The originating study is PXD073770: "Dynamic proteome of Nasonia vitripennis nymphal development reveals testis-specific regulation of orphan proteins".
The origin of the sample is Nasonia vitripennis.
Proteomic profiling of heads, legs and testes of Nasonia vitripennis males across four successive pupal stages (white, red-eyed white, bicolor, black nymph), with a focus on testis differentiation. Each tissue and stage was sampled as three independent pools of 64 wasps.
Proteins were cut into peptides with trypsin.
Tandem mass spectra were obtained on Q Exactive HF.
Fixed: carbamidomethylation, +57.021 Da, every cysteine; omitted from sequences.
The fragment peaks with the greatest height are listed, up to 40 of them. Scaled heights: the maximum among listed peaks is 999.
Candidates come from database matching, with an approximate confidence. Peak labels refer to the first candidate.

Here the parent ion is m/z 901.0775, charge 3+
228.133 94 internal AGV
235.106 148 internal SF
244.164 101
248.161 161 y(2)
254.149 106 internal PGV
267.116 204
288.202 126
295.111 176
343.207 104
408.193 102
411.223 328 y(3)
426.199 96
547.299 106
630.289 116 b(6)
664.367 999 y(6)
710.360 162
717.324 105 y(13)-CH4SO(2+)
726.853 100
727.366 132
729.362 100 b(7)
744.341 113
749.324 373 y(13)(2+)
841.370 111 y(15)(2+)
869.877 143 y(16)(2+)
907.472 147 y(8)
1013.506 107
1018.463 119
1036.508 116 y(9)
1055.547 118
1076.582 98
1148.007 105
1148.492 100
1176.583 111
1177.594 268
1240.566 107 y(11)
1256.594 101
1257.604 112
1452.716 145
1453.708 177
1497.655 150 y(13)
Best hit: WSEAGVVSFGPSPCGM(ox)EGWPGVYTK
How sure: 0.90
PTMs: oxidation on M16
Chemical formula: C122H173N29O37S2
Calculated mass: 2700.1989 Da
Precursor mass error: +4.4 ppm
Share of listed intensity explained: 52%
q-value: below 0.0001
Protein's organism: Nasonia vitripennis
Precursor neutral mass: 2700.211 Da